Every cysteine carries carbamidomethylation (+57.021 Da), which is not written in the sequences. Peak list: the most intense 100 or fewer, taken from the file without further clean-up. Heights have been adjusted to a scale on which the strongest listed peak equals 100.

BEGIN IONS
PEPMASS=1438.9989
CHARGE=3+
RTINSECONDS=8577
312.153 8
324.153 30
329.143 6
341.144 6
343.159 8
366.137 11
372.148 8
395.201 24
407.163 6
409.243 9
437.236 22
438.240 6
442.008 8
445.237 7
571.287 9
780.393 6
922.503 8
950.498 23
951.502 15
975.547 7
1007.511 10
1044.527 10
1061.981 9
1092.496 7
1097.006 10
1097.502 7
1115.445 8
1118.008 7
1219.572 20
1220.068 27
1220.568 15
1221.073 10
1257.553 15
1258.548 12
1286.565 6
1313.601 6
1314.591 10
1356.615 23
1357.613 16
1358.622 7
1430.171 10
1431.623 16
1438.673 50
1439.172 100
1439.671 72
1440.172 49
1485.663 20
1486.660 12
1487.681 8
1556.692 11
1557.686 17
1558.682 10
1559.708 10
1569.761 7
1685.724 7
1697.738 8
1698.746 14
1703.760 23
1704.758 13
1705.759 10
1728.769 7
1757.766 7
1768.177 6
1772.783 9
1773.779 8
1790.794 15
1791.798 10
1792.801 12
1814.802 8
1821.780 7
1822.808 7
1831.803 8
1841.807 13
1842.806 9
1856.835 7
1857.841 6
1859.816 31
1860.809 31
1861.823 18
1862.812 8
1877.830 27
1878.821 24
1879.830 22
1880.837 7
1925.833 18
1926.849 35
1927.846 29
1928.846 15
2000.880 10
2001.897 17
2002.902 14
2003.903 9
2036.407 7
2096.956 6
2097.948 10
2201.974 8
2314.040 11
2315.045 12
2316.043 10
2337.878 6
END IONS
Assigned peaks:
445.237	y4
1431.623	y14
1559.708	y15 +K
2001.897	y19
1219.572	y23++
1856.835	y34++
343.159	b3 +IND
1257.553	b10
1356.615	b11 +V
1485.663	b12 +E
1556.692	b13 +A
1703.760	b14 +F
1790.794	b15 +S
1877.830	b16 +S
2314.040	b20
2096.956	y20-H2O
2097.948	y20-NH3
1772.783	b15-H2O
1859.816	b16-H2O
1926.849	b35-H2O++
312.153	internal PDV
324.153	internal PPE
329.143	internal EQA
341.144	internal PQD
372.148	internal NEQ
437.236	internal PPEL
571.287	internal PDVMK
438.240	internal PPEL iso1
1220.068	y23++ iso1
1220.568	y23++ iso2
1221.073	y23++ iso3
1258.548	b10 iso1
1357.613	b11 iso1
1358.622	b11 iso2
1486.660	b12 iso1
1557.686	b13 iso1
1558.682	b13 iso2
1704.758	b14 iso1
1705.759	b14 iso2
1773.779	b15-H2O iso1
1791.798	b15 iso1
1792.801	b15 iso2
1860.809	b16-H2O iso1
1861.823	b16-H2O iso2
1862.812	b16-H2O iso3
1878.821	b16 iso1
1879.830	b16 iso2
1880.837	b16 iso3
2002.902	y19 iso1
2003.903	y19 iso2
2315.045	b20 iso1
2316.043	b20 iso2
Match: INDEMFEQLHVEAFSSPPELPDVMKPQDSGSTANEQAVQ (fairly high)
PTMs: none
Molecular formula: C185H284N48O67S2
Theoretical neutral mass: 4313.9733 Da
Error: +0.4 ppm
Intensity explained: 52%

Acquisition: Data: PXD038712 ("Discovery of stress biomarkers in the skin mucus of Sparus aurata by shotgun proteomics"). The sample was sourced from Sparus aurata. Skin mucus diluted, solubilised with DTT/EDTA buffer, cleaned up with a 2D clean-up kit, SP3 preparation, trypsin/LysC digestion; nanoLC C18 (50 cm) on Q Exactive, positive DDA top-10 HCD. Recorded for this sample: material: skin mucus; treatment: hypoxia. Protease for the digest: trypsin. Which instrument? Q Exactive.